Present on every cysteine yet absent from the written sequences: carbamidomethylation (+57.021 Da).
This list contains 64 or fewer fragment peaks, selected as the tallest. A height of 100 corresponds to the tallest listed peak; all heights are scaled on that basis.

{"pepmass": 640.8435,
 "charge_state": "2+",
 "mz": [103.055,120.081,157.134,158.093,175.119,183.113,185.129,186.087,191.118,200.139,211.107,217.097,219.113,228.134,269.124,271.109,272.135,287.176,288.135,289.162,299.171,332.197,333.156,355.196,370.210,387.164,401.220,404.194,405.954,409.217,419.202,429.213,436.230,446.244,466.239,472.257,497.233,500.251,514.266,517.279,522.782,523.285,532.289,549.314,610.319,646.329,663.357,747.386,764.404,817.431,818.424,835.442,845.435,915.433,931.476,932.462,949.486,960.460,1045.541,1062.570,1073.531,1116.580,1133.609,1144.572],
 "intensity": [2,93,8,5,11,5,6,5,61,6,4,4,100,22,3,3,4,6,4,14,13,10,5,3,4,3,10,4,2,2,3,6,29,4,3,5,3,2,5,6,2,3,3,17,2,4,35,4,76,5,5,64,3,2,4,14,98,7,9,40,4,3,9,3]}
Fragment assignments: immonium F (120.08); internal-AL-CO (157.13); y1-NH3 (158.09); y1 (175.12); internal-AL (185.13); internal-NA (186.09); a2 (191.12); internal-LN-CO (200.14); b2 (219.11); internal-LN (228.13); y2-NH3 (272.14); y2 (289.16); internal-ALN (299.17); b3 (332.20); internal-ALNA (370.21); y7-H2O^2 (409.22); y3-NH3 (419.20); b4-NH3 (429.21); y3 (436.23); b4 (446.24); y8-H2O^2 (466.24); b5-NH3 (500.25); b5 (517.28); y9-H2O^2 (522.78); y9-H2O^2 M+1 (523.29); y4-NH3 (532.29); y4 (549.31); y5-NH3 (646.33); y5 (663.36); y6-NH3 (747.39); y6 (764.40); y7-H2O (817.43); y7 (835.44); y8-H2O (931.48); y8-NH3 (932.46); y8 (949.49); y9-NH3 (1045.54); y9 (1062.57); y10-NH3 (1116.58); y10 (1133.61)
Assignment: FALNATNLFNR 0.99
PTMs: none | Elemental formula: C58H89N17O16 | Theoretical neutral mass: 1279.6673 Da | Precursor mass error: +4.0 ppm | Backbone bonds with an ion: 10 of 10 | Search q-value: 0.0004 | Protein match: TonB-dependent siderophore receptor family protein (C7S16_0599, A0AAW9D3B9) | Position in protein: 700-710 | Order not fixed by the main ion series: none

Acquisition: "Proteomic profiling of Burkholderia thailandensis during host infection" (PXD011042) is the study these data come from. Species listed for the study: Homo sapiens and Burkholderia thailandensis. Sample details: extract: total lysate (input); fraction: gel band 10. Enzymatic digestion was performed using trypsin. Spectra were acquired on Q Exactive.